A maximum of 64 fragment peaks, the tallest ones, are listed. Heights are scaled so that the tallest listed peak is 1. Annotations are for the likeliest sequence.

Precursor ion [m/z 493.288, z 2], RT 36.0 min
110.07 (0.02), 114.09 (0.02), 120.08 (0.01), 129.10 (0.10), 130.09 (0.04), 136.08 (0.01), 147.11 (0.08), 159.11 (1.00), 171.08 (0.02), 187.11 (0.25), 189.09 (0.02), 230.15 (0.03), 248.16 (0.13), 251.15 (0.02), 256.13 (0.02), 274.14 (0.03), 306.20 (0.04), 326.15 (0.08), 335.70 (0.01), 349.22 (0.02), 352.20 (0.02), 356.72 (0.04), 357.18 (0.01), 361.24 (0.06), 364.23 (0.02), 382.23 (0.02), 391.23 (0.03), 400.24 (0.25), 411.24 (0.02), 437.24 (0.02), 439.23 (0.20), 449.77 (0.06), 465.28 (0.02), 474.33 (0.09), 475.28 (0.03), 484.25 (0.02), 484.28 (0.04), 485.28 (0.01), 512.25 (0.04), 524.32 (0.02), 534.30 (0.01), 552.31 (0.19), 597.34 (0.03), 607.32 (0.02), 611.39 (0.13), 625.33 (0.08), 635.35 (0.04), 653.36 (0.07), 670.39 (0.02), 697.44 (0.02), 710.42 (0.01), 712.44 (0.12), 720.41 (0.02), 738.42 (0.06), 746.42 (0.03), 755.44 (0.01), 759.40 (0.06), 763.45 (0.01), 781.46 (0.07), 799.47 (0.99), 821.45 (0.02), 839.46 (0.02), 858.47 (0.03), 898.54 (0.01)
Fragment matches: 147.11 -> y(1) +K, 248.16 -> y(2) +T, 361.24 -> y(3) +I, 474.33 -> y(4) +L, 611.39 -> y(5) +H, 306.20 -> y(5)^2, 712.44 -> y(6) +T, 356.72 -> y(6)^2, 799.47 -> y(7) +S, 400.24 -> y(7)^2, 898.54 -> y(8) +V, 449.77 -> y(8)^2, 187.11 -> b(2) +SV, 274.14 -> b(3) +S, 512.25 -> b(5) +TH, 625.33 -> b(6) +L, 738.42 -> b(7) +I, 839.46 -> b(8) +T, 129.10 -> y(1)-H2O, 130.09 -> y(1)-NH3, 230.15 -> y(2)-H2O, 781.46 -> y(7)-H2O, 391.23 -> y(7)-H2O^2, 256.13 -> b(3)-H2O, 357.18 -> b(4)-H2O, 607.32 -> b(6)-H2O, 720.41 -> b(7)-H2O, 821.45 -> b(8)-H2O, 159.11 -> a(2), 484.25 -> a(5), 597.34 -> a(6), 710.42 -> a(7), 484.28 -> parent-H2O^2, 171.08 -> int. ST-H2O, 189.09 -> int. ST, 251.15 -> int. HL, 326.15 -> int. STH, 352.20 -> int. THL, 364.23 -> int. HLI, 439.23 -> int. STHL, 465.28 -> int. THLI, 110.07 -> immonium H
Sequences that fit:
1) SVSTHLITK - firm, 99%
Mods: none
Elemental formula: C43H76N12O14
Matched intensity: 86%
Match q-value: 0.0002
Organism: Homo sapiens
Observed mass: 984.561 Da

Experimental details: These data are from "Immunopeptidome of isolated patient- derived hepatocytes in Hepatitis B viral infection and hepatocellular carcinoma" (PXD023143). Source organism: Homo sapiens. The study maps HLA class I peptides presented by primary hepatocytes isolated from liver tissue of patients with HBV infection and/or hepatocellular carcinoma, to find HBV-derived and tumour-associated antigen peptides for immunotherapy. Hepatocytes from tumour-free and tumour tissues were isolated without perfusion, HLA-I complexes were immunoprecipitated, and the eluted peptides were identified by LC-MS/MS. The sample: extract: HLA-I bound peptides (immunoprecipitation). Undigested sample; no protease applied. Note that the data were acquired on Orbitrap Fusion Lumos with HCD fragmentation.